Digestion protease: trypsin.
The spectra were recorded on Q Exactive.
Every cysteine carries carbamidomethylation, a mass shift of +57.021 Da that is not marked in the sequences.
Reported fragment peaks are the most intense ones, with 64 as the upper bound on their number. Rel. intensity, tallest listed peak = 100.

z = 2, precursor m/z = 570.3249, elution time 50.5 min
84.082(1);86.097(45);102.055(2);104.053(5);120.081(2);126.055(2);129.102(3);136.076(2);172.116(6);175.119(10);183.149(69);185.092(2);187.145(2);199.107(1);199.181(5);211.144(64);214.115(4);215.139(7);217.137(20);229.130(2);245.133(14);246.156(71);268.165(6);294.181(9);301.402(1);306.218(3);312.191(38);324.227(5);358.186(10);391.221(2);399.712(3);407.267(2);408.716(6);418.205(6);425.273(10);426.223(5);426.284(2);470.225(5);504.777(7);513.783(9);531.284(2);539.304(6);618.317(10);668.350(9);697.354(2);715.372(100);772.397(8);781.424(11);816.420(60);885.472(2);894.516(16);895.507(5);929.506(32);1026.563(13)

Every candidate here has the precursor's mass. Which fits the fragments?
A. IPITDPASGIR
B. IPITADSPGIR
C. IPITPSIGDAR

Best fit: C
Matching the b and y ions to the spectrum gives 11 for A, 11 for B and 15 for C.

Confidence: 0.99
Matched peaks:
715.37 y7
246.16 y2
183.15 a2
211.14 b2
816.42 y8
86.10 immonium L/I
312.19 int. PIT
929.51 y9
1026.56 y10
175.12 y1
358.19 y7++
425.27 b4
618.32 y6
294.18 int. PIT-H2O
513.78 y10++
215.14 int. IT
504.78 y10-H2O++
408.72 y8++
418.21 y4
470.23 int. PSIGD
324.23 b3
399.71 y8-H2O++
306.22 b3-H2O
531.28 y5
185.09 int. PS
697.35 y7-H2O
187.15 int. IT-CO
407.27 b4-H2O
229.13 y2-NH3
199.11 int. TP